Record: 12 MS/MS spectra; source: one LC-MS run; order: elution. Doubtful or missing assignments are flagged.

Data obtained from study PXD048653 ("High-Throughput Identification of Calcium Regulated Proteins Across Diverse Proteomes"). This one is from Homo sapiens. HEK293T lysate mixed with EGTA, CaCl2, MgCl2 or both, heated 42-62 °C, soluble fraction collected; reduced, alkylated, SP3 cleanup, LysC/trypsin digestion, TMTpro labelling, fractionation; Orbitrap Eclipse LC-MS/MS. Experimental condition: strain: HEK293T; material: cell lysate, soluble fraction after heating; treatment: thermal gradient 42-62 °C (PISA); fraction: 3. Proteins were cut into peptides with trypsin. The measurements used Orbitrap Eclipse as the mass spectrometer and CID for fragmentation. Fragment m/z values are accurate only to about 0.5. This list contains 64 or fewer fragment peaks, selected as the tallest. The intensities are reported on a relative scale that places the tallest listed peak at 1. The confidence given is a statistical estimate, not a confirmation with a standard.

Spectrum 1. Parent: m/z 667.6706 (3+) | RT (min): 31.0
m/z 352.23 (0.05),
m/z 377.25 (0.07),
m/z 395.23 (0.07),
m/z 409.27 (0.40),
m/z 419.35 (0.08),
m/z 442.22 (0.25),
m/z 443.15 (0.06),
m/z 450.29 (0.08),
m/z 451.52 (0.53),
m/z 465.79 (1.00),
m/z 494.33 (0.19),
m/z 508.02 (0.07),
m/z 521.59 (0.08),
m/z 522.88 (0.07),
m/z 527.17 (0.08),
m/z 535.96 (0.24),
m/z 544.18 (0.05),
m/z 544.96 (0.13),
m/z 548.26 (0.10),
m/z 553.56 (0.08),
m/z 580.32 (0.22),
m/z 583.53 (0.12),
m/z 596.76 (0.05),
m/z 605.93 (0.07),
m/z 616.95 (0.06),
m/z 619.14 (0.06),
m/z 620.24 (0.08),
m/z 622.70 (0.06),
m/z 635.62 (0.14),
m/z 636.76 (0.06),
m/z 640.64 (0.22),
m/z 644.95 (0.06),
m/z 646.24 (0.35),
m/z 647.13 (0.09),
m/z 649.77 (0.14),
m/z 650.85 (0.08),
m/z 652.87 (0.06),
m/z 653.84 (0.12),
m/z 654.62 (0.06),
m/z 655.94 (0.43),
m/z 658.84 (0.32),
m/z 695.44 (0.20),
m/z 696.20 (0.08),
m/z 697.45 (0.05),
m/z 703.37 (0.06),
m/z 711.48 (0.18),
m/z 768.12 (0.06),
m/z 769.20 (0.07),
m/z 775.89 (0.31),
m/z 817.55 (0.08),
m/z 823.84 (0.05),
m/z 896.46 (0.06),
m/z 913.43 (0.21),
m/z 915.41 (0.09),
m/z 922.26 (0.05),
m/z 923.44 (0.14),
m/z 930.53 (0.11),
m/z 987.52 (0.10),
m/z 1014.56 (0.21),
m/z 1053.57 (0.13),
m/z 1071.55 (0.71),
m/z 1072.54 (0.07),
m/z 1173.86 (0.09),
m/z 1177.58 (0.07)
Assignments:
- b3^2, 352.23
- b4^2, 409.27
- b1, 442.22
- b1 iso1, 443.15
- y1, 451.52
- b5^2, 465.79
- b6^2, 494.33
- y5^2, 508.02
- b7-H2O^2, 535.96
- b7^2, 544.96
- y2, 580.32
- y8^2, 649.77
- b8^2, 653.84
- y3, 695.44
- b3, 703.37
- b9^2, 711.48
- b10^2, 775.89
- b4, 817.55
- y4-NH3, 896.46
- y4, 913.43
- b5, 930.53
- b6, 987.52
- y5, 1014.56
- y6-H2O, 1053.57
- y6, 1071.55
- y6 iso1, 1072.54
Peptide: (tmtpro)-HNM(ox)NIGTW(diox)DEK(tmtpro), 90%
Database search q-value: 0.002 | Taxon: Homo sapiens | Observed mass: 1999.990 Da

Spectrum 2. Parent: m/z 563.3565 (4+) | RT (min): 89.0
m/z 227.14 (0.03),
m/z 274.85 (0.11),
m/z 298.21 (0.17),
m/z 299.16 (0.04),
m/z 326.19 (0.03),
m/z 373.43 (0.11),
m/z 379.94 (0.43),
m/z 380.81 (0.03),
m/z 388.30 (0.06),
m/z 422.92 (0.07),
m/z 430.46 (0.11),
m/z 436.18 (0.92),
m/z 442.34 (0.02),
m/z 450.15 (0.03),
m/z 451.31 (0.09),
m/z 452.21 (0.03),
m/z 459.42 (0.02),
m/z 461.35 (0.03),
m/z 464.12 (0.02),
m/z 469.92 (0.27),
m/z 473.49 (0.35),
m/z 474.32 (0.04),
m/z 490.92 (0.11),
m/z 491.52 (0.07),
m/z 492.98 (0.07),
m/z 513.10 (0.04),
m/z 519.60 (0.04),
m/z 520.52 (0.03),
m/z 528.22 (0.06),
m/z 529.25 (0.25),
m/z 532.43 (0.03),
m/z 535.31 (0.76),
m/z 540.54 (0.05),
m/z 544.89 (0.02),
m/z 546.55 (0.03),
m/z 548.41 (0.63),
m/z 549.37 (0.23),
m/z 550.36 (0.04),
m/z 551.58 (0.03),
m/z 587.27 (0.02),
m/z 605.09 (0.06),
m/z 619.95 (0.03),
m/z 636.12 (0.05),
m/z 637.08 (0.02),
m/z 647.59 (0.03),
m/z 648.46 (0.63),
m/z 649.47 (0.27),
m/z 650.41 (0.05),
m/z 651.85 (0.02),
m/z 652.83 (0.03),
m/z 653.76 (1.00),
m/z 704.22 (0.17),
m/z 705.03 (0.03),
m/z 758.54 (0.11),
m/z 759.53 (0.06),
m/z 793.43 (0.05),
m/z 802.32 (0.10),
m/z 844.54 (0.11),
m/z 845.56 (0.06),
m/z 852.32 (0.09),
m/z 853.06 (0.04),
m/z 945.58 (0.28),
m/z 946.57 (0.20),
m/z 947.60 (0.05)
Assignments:
- y2^2, 274.85
- b4^2, 373.43
- b1 or y6^3, 436.18
- y1, 451.31
- y1 iso1, 452.21
- y7^3, 469.92
- b6^2, 473.49
- y3^2, 490.92
- y9^3, 535.31
- y2, 548.41
- b3, 648.46
- b3 iso1, 649.47
- y6^2, 653.76
- y7^2, 704.22
- y9^2, 802.32
- b5, 844.54
- b5 iso1, 845.56
- b10^2, 852.32
- b6, 945.58
- b6 iso1, 946.57
Peptide: (tmtpro)-MLVPVTPEVK(tmtpro)PK(tmtpro), 99%
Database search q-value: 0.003 | Taxon: Homo sapiens | Observed mass: 2249.397 Da

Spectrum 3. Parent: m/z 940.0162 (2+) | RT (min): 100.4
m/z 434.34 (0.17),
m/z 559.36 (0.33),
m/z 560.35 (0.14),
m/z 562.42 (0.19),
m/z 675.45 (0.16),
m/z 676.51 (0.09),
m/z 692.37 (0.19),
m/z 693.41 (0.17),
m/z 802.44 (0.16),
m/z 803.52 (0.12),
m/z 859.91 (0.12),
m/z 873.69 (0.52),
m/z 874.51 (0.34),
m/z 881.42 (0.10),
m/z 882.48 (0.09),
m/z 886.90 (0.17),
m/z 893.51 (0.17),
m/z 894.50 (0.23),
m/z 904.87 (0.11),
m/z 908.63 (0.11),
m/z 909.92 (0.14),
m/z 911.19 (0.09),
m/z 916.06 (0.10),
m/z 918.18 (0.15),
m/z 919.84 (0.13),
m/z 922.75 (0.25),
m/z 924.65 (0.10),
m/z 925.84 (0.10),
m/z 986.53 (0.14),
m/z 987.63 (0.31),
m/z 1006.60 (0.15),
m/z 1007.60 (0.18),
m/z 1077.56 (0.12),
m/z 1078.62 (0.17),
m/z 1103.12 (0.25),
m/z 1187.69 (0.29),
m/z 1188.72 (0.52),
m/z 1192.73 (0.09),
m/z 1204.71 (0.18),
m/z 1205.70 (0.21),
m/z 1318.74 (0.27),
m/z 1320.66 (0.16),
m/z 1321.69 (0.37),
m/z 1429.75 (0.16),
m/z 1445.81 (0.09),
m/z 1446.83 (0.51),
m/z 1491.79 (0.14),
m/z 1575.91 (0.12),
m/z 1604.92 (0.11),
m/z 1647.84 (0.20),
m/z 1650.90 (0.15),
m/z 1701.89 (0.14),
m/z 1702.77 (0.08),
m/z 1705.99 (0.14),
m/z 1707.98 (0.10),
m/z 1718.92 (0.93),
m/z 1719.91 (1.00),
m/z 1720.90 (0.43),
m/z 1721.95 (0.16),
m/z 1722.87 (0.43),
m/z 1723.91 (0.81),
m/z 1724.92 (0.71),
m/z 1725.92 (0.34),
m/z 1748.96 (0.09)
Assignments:
- b1, 434.34
- y5, 559.36
- y5 iso1, 560.35
- b2, 562.42
- b3, 675.45
- b3 iso1, 676.51
- y7, 802.44
- y8, 873.69
- y8 iso1, 874.51
- b4, 893.51
- y9, 986.53
- b5, 1006.60
- b6, 1077.56
- y10-NH3, 1187.69
- y10, 1204.71
- b8, 1320.66
- y12, 1445.81
Peptide: (tmtpro)-EQLW(diox)LANEGLITR, 40%
Observed mass: 1878.018 Da

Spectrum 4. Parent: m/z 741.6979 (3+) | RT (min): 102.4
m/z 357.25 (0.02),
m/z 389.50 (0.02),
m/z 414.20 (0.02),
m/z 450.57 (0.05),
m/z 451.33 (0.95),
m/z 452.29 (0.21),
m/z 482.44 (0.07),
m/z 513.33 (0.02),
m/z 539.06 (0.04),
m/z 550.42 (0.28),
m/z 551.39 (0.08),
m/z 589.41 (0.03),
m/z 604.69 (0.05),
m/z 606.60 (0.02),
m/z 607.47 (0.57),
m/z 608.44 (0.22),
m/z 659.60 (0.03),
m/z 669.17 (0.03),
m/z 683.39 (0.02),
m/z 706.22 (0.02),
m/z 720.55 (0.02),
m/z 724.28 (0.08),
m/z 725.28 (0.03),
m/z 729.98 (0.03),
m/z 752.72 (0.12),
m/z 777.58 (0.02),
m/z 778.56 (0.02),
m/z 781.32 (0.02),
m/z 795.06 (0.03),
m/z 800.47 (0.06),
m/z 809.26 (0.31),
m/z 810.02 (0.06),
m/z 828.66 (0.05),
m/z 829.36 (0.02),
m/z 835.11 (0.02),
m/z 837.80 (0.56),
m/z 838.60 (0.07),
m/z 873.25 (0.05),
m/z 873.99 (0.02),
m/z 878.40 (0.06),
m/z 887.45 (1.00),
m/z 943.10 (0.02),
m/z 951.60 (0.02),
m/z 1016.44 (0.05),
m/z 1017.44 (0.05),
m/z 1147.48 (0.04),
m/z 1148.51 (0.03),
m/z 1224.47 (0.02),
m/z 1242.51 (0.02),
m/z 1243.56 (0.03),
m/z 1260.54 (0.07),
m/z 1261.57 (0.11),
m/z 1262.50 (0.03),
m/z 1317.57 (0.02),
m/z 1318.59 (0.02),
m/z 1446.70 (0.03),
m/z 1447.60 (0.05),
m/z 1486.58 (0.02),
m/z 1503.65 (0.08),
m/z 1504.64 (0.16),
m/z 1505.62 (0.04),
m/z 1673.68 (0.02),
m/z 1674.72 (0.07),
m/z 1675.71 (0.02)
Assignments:
- y5^2, 389.50
- y1, 451.33
- y1 iso1, 452.29
- y7^2, 482.44
- y8^2, 539.06
- y2, 550.42
- y2 iso1, 551.39
- y3-H2O, 589.41
- y9^2, 604.69
- y3, 607.47
- y3 iso1, 608.44
- y10^2, 669.17
- b7-H2O, 706.22
- y4, 720.55
- b7, 724.28
- b7 iso1, 725.28
- b14^2, 752.72
- y5, 777.58
- b15^2, 809.26
- b16^2, 837.80
- b9, 1016.44
- b10, 1147.48
- b10 iso1, 1148.51
- b11, 1260.54
- b12, 1317.57
- b13, 1446.70
- b14, 1503.65
- b16, 1673.68
Peptide: TGYESGEYEMLGEGLGVK(tmtpro), 99%
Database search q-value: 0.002 | Taxon: Homo sapiens | Observed mass: 2222.072 Da

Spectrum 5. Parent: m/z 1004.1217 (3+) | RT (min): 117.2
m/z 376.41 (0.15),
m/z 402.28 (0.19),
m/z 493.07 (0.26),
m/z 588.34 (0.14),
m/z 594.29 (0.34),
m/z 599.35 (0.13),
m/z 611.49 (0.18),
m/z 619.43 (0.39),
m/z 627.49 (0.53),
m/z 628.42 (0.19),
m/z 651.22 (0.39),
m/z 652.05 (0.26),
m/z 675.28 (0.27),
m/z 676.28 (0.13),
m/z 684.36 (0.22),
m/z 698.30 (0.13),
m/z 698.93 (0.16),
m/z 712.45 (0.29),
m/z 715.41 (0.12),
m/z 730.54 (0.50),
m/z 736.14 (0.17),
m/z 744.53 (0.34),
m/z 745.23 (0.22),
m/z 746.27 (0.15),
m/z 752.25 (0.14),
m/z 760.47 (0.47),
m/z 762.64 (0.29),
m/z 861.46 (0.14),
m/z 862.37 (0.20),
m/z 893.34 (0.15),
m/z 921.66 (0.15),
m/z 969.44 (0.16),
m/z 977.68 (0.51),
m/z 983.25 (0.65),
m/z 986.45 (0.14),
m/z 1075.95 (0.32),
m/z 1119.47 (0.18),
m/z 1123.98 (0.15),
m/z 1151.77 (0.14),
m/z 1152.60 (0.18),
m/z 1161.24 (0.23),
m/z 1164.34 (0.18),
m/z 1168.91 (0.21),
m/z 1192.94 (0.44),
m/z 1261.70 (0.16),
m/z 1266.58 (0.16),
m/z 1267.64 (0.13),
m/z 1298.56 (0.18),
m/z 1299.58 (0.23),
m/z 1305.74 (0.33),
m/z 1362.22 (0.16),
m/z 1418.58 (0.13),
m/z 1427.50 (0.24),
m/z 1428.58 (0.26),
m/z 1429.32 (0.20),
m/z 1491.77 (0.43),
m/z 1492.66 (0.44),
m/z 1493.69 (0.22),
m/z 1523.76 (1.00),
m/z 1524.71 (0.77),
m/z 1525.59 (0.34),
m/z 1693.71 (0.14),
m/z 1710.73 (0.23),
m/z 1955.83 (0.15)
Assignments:
- b1, 376.41
- y3, 402.28
- y5, 588.34
- b9^2, 594.29
- a3, 599.35
- b3, 627.49
- b3 iso1, 628.42
- b10^2, 651.22
- y6, 675.28
- y6 iso1, 676.28
- b4, 684.36
- y11^2, 698.30
- b11^2, 760.47
- y7, 861.46
- y15^2, 977.68
- b16^2, 1075.95
- y9, 1119.47
- y19^2, 1164.34
- b17^2, 1168.91
- y20^2, 1192.94
- y10, 1266.58
- y10 iso1, 1267.64
- b22^2, 1418.58
- y12, 1491.77
- y12 iso1, 1492.66
Peptide: (tmtpro)-ANHGPGM(ox)AMNW(diox)PQFEEWSADLNR, 40% / (tmtpro)-ANHGPGMAM(ox)NW(diox)PQFEEWSADLNR, 30% / (tmtpro)-ANHGP(ox)GMAMNW(diox)PQFEEWSADLNR, 15%
Taxon: Homo sapiens | Observed mass: 3009.343 Da

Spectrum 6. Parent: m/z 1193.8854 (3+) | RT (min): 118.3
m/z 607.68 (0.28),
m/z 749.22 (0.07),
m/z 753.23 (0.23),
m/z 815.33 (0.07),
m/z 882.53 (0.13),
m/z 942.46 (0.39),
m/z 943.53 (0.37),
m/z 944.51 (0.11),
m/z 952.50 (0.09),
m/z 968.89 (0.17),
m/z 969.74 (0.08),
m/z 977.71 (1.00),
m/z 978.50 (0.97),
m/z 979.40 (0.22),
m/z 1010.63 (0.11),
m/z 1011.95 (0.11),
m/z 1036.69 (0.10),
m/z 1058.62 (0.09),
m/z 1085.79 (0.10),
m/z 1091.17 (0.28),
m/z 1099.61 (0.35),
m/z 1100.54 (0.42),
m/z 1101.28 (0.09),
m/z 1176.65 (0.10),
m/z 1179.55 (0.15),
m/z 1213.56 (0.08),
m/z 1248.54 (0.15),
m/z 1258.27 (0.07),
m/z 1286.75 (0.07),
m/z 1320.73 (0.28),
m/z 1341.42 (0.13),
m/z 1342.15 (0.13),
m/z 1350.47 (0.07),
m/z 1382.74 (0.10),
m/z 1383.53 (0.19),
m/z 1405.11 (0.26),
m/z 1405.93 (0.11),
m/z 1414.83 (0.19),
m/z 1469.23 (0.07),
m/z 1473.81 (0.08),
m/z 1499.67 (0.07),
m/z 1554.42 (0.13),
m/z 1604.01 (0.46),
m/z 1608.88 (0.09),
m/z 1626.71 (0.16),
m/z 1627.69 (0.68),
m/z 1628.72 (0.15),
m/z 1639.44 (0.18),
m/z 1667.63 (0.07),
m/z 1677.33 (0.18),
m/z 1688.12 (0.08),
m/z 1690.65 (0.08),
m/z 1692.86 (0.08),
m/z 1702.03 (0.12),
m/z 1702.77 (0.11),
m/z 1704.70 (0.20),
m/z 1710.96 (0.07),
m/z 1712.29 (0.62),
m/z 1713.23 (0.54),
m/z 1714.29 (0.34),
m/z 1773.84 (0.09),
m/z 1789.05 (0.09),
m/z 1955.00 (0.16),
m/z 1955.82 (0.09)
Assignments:
- b4, 753.23
- b5, 882.53
- y6, 942.46
- y15^2, 977.71
- b6, 1010.63
- b16^2, 1011.95
- y17^2, 1099.61
- y8, 1213.56
- b10, 1382.74
- y23-H2O^2, 1405.11
- b12, 1626.71
Peptide: (tmtpro)-AVYDEQGTVDEDSPVLTQDRDW(diox)EAYWR, 20% / (tmtpro)-AVYDEQGTVDEDSPVLTQDRDWEAYW(diox)R, 20%
Observed mass: 3578.634 Da

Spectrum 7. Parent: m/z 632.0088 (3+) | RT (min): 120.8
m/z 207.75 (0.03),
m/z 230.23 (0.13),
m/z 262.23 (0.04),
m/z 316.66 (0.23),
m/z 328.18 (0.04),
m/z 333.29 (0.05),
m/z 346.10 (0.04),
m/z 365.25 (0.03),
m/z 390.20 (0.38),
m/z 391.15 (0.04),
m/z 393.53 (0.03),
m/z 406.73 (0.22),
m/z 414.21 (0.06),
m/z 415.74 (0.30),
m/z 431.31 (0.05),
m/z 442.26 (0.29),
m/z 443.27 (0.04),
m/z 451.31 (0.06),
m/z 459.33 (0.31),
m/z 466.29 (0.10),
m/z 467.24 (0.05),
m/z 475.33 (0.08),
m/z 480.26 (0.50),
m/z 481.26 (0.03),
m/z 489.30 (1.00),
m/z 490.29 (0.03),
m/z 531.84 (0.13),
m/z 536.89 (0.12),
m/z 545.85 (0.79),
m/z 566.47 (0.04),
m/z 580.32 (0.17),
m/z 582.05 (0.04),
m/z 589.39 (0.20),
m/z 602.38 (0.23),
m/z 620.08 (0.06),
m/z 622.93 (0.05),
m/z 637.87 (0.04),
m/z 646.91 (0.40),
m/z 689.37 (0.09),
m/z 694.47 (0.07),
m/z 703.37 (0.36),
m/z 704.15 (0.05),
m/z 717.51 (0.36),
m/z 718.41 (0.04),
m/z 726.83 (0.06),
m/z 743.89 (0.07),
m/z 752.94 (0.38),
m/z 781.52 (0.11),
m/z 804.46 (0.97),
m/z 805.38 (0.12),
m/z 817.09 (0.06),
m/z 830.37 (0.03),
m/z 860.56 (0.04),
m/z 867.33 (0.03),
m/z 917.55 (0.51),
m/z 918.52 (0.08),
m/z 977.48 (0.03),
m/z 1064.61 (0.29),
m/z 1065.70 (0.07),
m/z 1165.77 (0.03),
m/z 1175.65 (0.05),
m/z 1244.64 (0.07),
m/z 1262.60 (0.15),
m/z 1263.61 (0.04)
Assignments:
- y2, 262.23
- b2^2, 316.66
- y3, 333.29
- b3^2, 365.25
- y4, 390.20
- y4 iso1, 391.15
- b4-H2O^2, 406.73
- a1, 414.21
- b4^2, 415.74
- b1, 442.26
- b1 iso1, 443.27
- y9^2, 459.33
- y5, 489.30
- y5 iso1, 490.29
- b6-H2O^2, 536.89
- b6^2, 545.85
- b7-H2O^2, 580.32
- b7^2, 589.39
- y6, 602.38
- y12-H2O^2, 622.93
- b8-H2O^2, 637.87
- b8^2, 646.91
- b9-H2O^2, 694.47
- b9^2, 703.37
- y7, 717.51
- y7 iso1, 718.41
- y13^2, 726.83
- b10-H2O^2, 743.89
- b10^2, 752.94
- b11^2, 781.52
- y8, 804.46
- y8 iso1, 805.38
- b12^2, 817.09
- b4, 830.37
- b13^2, 860.56
- y9, 917.55
- y9 iso1, 918.52
- b5, 977.48
- y10, 1064.61
- y10 iso1, 1065.70
- y11, 1165.77
- y12-H2O, 1244.64
- y12, 1262.60
- y12 iso1, 1263.61
Peptide: (tmtpro)-HW(kyn)PTFISDIVGASR, 90%
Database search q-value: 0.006 | Taxon: Homo sapiens | Observed mass: 1893.005 Da

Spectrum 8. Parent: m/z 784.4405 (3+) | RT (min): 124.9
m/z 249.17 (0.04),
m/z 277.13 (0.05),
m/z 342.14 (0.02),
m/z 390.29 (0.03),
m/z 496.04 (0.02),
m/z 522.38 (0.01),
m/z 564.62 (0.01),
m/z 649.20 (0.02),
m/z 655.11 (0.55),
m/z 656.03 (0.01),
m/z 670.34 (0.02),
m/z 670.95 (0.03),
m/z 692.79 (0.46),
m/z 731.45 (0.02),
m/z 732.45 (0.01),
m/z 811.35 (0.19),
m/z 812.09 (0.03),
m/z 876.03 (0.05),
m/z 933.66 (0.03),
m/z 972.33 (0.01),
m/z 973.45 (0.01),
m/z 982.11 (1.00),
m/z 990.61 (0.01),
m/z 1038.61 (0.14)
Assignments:
- a2, 249.17
- b2, 277.13
- b3, 390.29
- y2, 522.38
- y15^3, 655.11
- y16^3, 692.79
- b6, 731.45
- b6 iso1, 732.45
- y12^2, 811.35
- y6, 990.61
Peptide: YILPDEPAIIVHPNWAAK(tmtpro), 90%
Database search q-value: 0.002 | Taxon: Homo sapiens | Observed mass: 2350.300 Da

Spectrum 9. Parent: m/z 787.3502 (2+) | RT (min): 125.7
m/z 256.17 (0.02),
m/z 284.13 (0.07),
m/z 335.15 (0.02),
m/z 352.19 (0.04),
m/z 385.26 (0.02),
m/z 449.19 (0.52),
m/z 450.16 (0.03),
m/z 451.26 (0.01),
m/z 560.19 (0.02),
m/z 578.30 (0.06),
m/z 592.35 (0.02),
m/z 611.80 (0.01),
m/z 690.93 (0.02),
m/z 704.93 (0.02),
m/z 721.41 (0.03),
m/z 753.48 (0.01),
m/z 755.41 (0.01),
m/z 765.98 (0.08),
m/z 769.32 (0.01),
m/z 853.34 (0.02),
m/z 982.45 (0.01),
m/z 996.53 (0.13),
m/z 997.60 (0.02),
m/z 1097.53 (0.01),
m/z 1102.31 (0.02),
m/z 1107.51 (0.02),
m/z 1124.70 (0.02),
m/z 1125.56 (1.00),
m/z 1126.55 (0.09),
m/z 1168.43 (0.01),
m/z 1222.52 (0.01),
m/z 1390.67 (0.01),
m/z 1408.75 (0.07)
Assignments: no ion series assigned
Peptide: unassigned
Observed mass: 1572.686 Da

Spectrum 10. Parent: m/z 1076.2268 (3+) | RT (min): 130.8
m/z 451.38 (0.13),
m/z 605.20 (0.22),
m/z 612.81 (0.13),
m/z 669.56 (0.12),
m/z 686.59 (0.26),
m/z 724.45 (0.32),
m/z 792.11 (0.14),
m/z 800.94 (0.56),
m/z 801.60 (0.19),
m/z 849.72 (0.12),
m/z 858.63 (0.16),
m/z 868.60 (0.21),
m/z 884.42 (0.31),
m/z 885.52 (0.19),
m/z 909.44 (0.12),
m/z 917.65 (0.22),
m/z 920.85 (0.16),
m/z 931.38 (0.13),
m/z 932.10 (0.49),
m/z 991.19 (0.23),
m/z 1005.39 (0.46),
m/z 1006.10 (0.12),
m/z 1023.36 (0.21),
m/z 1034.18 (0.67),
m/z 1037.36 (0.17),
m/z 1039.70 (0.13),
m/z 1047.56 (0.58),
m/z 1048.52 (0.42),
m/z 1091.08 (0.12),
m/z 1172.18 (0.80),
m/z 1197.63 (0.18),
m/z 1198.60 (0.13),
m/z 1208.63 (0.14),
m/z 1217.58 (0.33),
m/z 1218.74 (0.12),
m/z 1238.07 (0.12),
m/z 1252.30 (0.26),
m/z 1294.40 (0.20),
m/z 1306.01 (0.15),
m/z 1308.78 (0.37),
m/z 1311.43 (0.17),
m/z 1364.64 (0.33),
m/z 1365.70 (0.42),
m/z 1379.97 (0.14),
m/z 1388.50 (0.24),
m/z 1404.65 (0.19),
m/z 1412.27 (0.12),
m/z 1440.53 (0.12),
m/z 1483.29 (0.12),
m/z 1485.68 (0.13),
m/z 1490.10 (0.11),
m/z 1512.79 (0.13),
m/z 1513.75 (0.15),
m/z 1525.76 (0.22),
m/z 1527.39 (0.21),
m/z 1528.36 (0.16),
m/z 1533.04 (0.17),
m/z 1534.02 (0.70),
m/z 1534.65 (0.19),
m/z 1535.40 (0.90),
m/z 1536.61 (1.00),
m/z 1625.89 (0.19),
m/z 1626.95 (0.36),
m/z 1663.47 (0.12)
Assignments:
- y1, 451.38
- b3 or b6^2, 605.20
- b7^2, 686.59
- y3, 724.45
- b9-H2O^2, 792.11
- b9^2, 800.94
- b10^2, 858.63
- y4, 884.42
- y4 iso1, 885.52
- b11^2, 932.10
- b12^2, 1005.39
- b13^2, 1034.18
- y5, 1047.56
- y5 iso1, 1048.52
- b15^2, 1172.18
- b6, 1208.63
- y7, 1217.58
- y7 iso1, 1218.74
- b16^2, 1252.30
- b17^2, 1308.78
- y16^2, 1311.43
- y8, 1364.64
- b18^2, 1388.50
- y18^2, 1412.27
- b8, 1485.68
- y10, 1626.95
Peptide: (tmtpro)-VNSGNK(tmtpro)YNDN(deam)FFGLYC(cam)IC(cam)K(tmtpro), 40% / (tmtpro)-VN(deam)SGNK(tmtpro)YNDNFFGLYC(cam)IC(cam)K(tmtpro), 25% / (tmtpro)-VNSGNK(tmtpro)YN(deam)DNFFGLYC(cam)IC(cam)K(tmtpro), 15% / (tmtpro)-VNSGN(deam)K(tmtpro)YNDNFFGLYC(cam)IC(cam)K(tmtpro), 5%
Taxon: Homo sapiens | Observed mass: 3225.659 Da

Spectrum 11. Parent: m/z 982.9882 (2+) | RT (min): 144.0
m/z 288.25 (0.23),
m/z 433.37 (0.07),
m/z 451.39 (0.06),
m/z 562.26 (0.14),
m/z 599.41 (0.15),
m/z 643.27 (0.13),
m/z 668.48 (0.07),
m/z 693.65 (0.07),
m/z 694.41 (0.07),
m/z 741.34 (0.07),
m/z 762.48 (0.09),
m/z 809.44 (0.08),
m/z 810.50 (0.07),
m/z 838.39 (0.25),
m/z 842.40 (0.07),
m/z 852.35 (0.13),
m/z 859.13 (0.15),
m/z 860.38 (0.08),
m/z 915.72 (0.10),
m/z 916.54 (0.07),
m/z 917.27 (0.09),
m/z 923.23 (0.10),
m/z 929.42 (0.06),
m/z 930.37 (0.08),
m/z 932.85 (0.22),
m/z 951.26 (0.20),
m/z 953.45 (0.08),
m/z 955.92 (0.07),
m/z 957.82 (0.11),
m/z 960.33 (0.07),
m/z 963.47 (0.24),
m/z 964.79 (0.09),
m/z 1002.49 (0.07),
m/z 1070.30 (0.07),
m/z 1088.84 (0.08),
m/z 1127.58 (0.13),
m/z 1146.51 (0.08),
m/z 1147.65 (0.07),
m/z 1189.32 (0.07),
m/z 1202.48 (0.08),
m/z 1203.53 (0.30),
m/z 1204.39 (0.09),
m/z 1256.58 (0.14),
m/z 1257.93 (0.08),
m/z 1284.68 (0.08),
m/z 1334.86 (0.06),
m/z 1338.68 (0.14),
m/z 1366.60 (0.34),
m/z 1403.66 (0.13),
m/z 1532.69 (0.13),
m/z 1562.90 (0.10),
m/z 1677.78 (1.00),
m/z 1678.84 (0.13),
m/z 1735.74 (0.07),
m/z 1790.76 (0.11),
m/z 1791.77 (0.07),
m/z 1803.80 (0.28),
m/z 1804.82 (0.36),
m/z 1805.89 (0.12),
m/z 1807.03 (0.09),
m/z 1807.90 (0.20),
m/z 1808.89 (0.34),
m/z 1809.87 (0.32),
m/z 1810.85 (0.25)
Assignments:
- y2, 288.25
- b1, 433.37
- b2, 562.26
- y5, 599.41
- y6, 762.48
- b4, 838.39
- y7-NH3, 963.47
- y8, 1127.58
- b6, 1203.53
- b6 iso1, 1204.39
- y9, 1256.58
- b7, 1366.60
- y10, 1403.66
- y11, 1532.69
- b10, 1677.78
- b10 iso1, 1678.84
- b11, 1790.76
- b11 iso1, 1791.77
Peptide: (tmtpro)-QEFEFW(diox)YPVDLR, 90%
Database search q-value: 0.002 | Taxon: Homo sapiens | Observed mass: 1963.962 Da

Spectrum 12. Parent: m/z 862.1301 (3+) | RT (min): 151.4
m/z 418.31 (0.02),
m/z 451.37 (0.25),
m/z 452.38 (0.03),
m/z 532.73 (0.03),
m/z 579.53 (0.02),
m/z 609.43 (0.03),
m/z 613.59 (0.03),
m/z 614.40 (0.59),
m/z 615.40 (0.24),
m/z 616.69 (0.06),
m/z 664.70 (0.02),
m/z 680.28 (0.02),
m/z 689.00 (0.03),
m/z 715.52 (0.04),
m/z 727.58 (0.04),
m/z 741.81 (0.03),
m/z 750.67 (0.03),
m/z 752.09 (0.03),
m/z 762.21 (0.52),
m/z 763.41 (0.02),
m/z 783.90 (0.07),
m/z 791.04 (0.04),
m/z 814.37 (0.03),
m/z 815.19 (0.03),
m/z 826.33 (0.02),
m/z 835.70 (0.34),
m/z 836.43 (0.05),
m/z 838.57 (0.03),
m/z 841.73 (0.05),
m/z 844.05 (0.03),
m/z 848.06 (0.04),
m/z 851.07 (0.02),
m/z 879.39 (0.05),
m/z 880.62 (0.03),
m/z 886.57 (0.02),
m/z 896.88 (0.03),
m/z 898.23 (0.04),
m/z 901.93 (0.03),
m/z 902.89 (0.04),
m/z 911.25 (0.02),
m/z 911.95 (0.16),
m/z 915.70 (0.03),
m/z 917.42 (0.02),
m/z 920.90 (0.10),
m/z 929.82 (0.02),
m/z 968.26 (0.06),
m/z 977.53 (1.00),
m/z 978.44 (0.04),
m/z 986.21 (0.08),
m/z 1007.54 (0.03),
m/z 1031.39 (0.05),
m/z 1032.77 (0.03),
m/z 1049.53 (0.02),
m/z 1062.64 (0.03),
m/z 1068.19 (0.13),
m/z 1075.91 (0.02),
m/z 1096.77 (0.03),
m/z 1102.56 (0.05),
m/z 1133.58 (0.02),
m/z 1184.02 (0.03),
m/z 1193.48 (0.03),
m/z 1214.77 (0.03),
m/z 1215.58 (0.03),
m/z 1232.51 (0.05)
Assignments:
- b1, 418.31
- y1, 451.37
- y1 iso1, 452.38
- y2, 614.40
- y2 iso1, 615.40
- y3, 727.58
- b10^2, 762.21
- b11^2, 835.70
- y5, 915.70
- b13-H2O^2 or b13-NH3^2, 920.90
- y6, 1062.64
- b7, 1102.56
Peptide: (tmtpro)-LQDQLEAEQYFSTLYK(tmtpro), 99%
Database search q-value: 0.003 | Observed mass: 2583.368 Da